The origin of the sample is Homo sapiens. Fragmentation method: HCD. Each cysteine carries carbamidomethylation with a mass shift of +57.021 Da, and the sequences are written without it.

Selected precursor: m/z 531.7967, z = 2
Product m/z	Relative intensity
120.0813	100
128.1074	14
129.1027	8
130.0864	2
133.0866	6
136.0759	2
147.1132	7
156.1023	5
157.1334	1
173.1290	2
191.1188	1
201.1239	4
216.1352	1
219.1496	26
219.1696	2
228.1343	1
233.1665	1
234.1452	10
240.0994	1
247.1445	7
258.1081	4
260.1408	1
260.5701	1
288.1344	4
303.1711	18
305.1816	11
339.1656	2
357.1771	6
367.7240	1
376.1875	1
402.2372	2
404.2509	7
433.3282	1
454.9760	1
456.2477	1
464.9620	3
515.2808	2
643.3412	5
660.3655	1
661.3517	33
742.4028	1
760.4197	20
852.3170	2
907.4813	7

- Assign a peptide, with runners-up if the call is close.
  [Acetyl]-LFVEQVASK (prob. 99%)

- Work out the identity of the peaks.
  147.1132 y1, 234.1452 y2, 305.1816 y3, 404.2509 y4, 661.3517 y6, 760.4197 y7, 907.4813 y8, 156.1023 b1, 303.1711 b2, 402.2372 b3, 129.1027 y1-H2O, 130.0864 y1-NH3, 216.1352 y2-H2O, 515.2808 y5-NH3, 643.3412 y6-H2O, 742.4028 y7-H2O, 128.1074 a1, 219.1496 int FV-CO, 228.1343 int QV, 240.0994 int EQ-H2O, 247.1445 int FV, 258.1081 int EQ, 339.1656 int VEQ-H2O, 357.1771 int VEQ, 376.1875 int FVE, 456.2477 int VEQV, 120.0813 Imm-F

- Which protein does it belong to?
  La-related protein 4 (LARP4, Q71RC2), residues 3 to 11.